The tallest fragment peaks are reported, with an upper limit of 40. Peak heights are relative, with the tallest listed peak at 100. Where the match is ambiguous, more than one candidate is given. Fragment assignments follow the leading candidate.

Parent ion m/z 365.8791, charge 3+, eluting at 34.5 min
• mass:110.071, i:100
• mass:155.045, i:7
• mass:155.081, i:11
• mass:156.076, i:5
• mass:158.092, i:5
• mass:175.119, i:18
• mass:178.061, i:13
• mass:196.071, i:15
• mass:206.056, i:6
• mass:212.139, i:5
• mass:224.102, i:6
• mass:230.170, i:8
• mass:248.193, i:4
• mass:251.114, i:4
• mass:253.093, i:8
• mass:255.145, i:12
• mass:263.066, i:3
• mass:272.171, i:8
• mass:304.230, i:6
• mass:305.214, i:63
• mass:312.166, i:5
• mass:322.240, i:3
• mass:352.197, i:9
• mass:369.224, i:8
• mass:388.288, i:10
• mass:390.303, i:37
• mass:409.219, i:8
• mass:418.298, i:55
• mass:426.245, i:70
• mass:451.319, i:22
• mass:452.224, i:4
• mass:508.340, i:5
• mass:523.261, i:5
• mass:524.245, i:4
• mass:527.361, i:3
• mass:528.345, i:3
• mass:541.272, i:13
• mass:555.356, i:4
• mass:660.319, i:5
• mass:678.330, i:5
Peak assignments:
- 175.119: y1 +R
- 272.171: y2 +P
- 369.224: y3 +P
- 426.245: y4 +G
- 541.272: y5 +N(+0.98)
- 678.330: y6 +H
- 418.298: b1 +(+304.21)-L
- 555.356: b2 +H
- 158.092: y1-NH3
- 255.145: y2-NH3
- 352.197: y3-NH3
- 409.219: y4-NH3
- 524.245: y5-NH3
- 390.303: a1
- 527.361: a2
- 155.081: int(GP)
- 253.093: int(HN(+0.98))
- 110.071: imm H
- 305.214: intact tag
Candidates, best first:
1. (+304.21)-LHN(+0.98)GPPR (99%)
Modified residues: a TMTpro tag on the N-terminus and deamidation on N3
Calculated monoisotopic mass: 1094.6157 Da
Error: -0.2 ppm
Intensity explained: 75%
Taxon: Mus musculus
Measured neutral mass: 1094.615 Da
Residues the ladder does not order: none

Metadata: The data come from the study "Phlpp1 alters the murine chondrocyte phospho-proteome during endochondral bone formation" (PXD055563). The sample under study is from Mus musculus. Recorded for this sample: material: chondrocytes; extract: total protein (unenriched); fraction: 10. The peptides result from digestion with trypsin. Source instrument: Orbitrap Fusion Lumos.